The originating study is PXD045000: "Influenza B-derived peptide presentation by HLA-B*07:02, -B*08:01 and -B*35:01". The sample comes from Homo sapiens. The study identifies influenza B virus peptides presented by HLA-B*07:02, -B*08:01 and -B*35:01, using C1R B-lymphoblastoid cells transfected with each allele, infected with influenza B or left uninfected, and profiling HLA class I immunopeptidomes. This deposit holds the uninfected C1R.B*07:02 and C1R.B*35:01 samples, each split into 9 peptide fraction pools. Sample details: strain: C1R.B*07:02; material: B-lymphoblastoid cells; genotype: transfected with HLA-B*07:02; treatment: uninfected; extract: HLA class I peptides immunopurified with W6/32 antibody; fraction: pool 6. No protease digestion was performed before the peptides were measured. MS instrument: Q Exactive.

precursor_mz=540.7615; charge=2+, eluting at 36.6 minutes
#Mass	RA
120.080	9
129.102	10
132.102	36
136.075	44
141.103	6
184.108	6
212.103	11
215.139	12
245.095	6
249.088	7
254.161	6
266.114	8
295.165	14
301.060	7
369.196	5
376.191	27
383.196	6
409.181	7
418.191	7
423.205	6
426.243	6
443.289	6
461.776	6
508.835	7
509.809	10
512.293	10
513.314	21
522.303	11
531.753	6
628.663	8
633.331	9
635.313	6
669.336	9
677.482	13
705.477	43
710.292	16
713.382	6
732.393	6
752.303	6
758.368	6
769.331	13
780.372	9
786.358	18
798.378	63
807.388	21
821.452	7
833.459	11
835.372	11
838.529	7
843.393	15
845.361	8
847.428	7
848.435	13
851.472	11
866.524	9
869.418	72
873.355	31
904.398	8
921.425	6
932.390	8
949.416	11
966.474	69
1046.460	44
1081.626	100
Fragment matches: y1 +L (132.10); y2 +Y (295.17); y5 +RMS (669.34); y6 +E (798.38); y7 +A (869.42); y8 +P (966.47); b2 +NP (212.10); b7 (786.36); b8 +Y (949.42); y6-18 (780.37); b3-17 (266.11); b7-17 (769.33); b8-17 (932.39); a2 (184.11); a8 (921.43); precursor-18(2+) (531.75); imm Y (136.08)
Interpretation: NPAERMSYL (confident, 99%)
Formula: C46H73N13O15S
Calculated monoisotopic mass: 1079.5070 Da
Share of listed intensity explained: 39%
Cleavages seen: 6 of 8
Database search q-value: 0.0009
Source protein: Dual specificity mitogen-activated protein kinase kinase 3 (MAP2K3, P46734)
Residues: 309-317
Organism: Homo sapiens
Residues the ladder does not order: R5-S7